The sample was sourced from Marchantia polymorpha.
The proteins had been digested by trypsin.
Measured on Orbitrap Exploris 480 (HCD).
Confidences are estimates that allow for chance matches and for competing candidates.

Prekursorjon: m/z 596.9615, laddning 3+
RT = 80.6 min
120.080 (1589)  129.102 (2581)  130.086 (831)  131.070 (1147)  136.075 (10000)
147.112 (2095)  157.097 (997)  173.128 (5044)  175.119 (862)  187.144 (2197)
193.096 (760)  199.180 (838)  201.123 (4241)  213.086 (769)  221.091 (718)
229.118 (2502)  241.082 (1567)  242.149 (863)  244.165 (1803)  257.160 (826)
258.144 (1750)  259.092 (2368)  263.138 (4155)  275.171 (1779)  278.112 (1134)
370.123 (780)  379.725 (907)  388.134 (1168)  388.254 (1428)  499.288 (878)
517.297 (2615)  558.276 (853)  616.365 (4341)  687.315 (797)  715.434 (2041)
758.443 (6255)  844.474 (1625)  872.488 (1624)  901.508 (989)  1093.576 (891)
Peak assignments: 147.112 = y1 | 275.171 = y2 | 388.254 = y3 | 517.297 = y4 | 616.365 = y5 | 715.434 = y6 | 844.474 = y7 | 201.123 = b2 | 558.276 = b5 | 687.315 = b6 | 129.102 = y1-H2O | 130.086 = y1-NH3 | 257.160 = y2-H2O | 258.144 = y2-NH3 | 499.288 = y4-H2O | 173.128 = a2 | 370.123 = int EEE-H2O | 388.134 = int EEE
Peptide matches:
1. TVVEEEEEEVVEIQK | 0.99
Elemental formula: C76H125N17O32 | Precursor error: -2.8 ppm | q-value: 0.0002 | Order not fixed by the main ion series: T1-V2, V3-E5